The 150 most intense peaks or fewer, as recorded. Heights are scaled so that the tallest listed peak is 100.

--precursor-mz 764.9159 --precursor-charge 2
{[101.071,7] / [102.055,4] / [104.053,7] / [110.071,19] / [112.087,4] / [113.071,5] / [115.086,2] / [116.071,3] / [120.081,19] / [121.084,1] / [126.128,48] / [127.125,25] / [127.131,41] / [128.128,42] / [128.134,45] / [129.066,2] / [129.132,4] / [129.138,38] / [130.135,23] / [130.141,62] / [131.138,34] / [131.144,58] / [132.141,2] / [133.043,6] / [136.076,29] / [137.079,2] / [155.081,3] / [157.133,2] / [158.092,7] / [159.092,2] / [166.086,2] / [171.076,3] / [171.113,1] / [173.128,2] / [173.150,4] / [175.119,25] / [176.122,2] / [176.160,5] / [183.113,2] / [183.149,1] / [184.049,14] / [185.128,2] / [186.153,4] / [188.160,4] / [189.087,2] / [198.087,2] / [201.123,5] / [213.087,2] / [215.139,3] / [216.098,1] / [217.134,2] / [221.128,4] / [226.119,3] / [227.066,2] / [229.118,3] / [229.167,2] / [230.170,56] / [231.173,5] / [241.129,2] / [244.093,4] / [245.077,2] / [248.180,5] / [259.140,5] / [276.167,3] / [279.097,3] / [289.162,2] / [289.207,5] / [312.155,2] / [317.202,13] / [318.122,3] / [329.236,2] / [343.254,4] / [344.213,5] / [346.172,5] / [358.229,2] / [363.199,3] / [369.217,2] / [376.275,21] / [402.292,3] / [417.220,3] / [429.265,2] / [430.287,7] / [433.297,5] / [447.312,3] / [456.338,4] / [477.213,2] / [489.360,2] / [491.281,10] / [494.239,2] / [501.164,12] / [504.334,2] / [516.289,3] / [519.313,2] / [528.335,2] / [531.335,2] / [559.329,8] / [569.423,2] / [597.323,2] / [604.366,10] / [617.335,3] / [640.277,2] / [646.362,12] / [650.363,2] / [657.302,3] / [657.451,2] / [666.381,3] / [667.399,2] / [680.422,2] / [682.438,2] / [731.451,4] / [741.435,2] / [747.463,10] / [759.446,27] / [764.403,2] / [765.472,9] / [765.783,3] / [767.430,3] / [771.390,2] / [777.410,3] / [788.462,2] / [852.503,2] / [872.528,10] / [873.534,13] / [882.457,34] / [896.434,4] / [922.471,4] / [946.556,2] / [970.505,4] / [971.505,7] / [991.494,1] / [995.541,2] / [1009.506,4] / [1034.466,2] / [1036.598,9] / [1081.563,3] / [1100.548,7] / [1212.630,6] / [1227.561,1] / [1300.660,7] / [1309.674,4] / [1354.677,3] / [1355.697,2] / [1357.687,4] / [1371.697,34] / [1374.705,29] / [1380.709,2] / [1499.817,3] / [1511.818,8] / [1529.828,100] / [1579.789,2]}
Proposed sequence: [+229.1629]-SLESLIYMSTR
How sure: 99%
Modifications: a TMT 6/10/11-plex tag on the N-terminus
Monoisotopic mass: 1527.8170 Da
Error: +0.2 ppm
Intensity explained: 53%
Measured neutral mass: 1527.817 Da
Order taken from the database: none
Labelled peaks: 175.119 = y(1) +R | 276.167 = y(2) +T | 363.199 = y(3) +S | 494.239 = y(4) +M | 657.302 = y(5) +Y | 970.505 = y(8) +SLI | 1212.630 = y(10) +LE | 317.202 = b(1) +[+229.1629]-S | 430.287 = b(2) +L | 559.329 = b(3) +E | 646.362 = b(4) +S | 759.446 = b(5) +L | 872.528 = b(6) +I | 158.092 = y(1)-NH3 | 259.140 = y(2)-NH3 | 346.172 = y(3)-NH3 | 477.213 = y(4)-NH3 | 640.277 = y(5)-NH3 | 741.435 = b(5)-H2O | 289.207 = a(1) | 402.292 = a(2) | 531.335 = a(3) | 731.451 = a(5) | 102.055 = E immonium | 104.053 = M immonium | 112.087 = R-NH3 immonium | 136.076 = Y immonium | 230.170 = intact tag | 126.128 = reporter | 127.125 = reporter | 127.131 = reporter | 128.128 = reporter | 128.134 = reporter | 129.132 = reporter | 129.138 = reporter | 130.135 = reporter | 130.141 = reporter | 131.138 = reporter | 131.144 = reporter | 132.141 = reporter isotope | 137.079 = Y immonium isotope | 176.122 = y(1) isotope | 231.173 = intact tag isotope

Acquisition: The sample analysed here came from Homo sapiens. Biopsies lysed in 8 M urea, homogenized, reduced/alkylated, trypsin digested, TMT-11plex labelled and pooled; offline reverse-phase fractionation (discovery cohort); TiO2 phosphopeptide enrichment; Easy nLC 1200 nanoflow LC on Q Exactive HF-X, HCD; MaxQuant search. Digested with trypsin. Source instrument: Q Exactive HF-X. These are deconvoluted peaks, so an ion of higher charge, the precursor included, can appear at its 1+ m/z.